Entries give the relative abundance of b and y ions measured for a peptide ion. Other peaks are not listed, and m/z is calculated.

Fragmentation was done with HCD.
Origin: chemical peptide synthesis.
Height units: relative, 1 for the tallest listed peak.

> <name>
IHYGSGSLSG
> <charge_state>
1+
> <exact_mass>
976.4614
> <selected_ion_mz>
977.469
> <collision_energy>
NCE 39
#Product m/z,Abundance,assignment
163.071,0.02,y2
251.150,1.00,b2
276.155,0.01,y3
414.214,0.31,b3
471.235,0.04,b4
615.289,0.01,b6
702.321,0.02,b7
864.385,0.02,y9
//

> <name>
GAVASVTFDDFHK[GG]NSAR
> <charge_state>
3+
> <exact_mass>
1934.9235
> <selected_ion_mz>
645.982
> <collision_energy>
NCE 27
#Product m/z,Abundance,assignment
129.066,0.03,b2
175.119,0.04,y1
228.134,0.28,b3
299.171,0.07,b4
333.188,0.02,y3
386.203,0.03,b5
413.718,0.02,y6++
447.231,0.07,y4
487.252,0.06,y7++
544.765,0.04,y8++
602.279,0.09,y9++
675.813,0.26,y10++
689.369,0.09,y5
726.337,0.78,y11++
775.871,0.36,y12++
802.379,0.02,b14++
819.387,0.96,y13++
826.428,0.09,y6
845.895,0.14,b15++
848.415,0.12,b9
854.906,1.00,y14++
904.440,0.10,y15++
973.496,0.06,y7
1088.523,0.05,y8
1203.550,0.06,y9
1350.619,0.03,y10
1451.666,0.03,y11
//

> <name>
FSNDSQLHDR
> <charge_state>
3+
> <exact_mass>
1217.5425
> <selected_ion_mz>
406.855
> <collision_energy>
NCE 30
#Product m/z,Abundance,assignment
175.119,0.40,y1
214.106,0.10,y3++
235.108,0.13,b2
270.648,0.09,y4++
290.146,0.40,y2
378.193,0.33,y6++
427.205,1.00,y3
435.707,0.27,y7++
492.728,0.24,y8++
536.244,0.46,y9++
540.289,0.91,y4
668.347,0.40,y5
755.379,0.65,y6
870.406,0.50,y7
//

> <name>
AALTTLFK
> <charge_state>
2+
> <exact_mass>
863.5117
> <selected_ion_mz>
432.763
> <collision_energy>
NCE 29
#Product m/z,Abundance,assignment
143.081,0.50,b2
147.113,0.09,y1
256.166,0.07,b3
294.181,0.31,y2
357.213,0.02,b4
361.726,0.08,y6++
407.265,0.13,y3
508.313,0.33,y4
609.361,0.89,y5
722.445,1.00,y6
793.482,0.23,y7
//

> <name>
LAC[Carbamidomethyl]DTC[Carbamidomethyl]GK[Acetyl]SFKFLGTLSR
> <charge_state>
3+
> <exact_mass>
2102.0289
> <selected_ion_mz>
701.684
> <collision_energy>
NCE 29
#Product m/z,Abundance,assignment
175.119,0.06,y1
185.128,0.33,b2
262.151,0.03,y2
345.159,0.11,b3
375.235,0.04,y3
460.186,0.04,b4
461.279,0.03,y8++
476.283,0.04,y4
533.304,0.31,y5
534.814,0.02,y9++
578.330,0.06,y10++
646.388,0.18,y6
663.382,0.04,y11++
691.893,0.26,y12++
771.909,0.39,y13++
793.457,0.26,y7
822.432,0.59,y14++
879.946,0.73,y15++
959.961,1.00,y16++
995.480,0.47,y17++
1068.620,0.06,y9
1155.652,0.14,y10
1325.758,0.01,y11
1382.779,0.04,y12
//